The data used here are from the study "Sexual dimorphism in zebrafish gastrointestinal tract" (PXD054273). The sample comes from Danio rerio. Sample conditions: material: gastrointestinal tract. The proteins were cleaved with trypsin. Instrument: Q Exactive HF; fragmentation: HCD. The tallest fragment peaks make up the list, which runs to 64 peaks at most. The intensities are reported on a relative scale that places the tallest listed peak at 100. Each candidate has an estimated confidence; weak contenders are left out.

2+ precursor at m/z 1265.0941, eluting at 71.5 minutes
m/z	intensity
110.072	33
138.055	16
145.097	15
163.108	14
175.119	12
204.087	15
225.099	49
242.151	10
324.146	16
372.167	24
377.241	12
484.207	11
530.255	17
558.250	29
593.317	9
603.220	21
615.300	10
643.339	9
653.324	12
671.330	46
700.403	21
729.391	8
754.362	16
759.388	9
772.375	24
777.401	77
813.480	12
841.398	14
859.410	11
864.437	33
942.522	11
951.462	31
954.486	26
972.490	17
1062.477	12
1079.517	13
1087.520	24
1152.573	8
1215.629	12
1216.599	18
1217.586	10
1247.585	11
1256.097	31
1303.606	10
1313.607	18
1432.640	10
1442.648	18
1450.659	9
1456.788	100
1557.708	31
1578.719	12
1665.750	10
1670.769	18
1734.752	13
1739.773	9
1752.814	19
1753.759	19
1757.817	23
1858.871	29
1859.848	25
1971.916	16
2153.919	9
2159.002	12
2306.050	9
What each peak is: none made
Leading candidate: not identified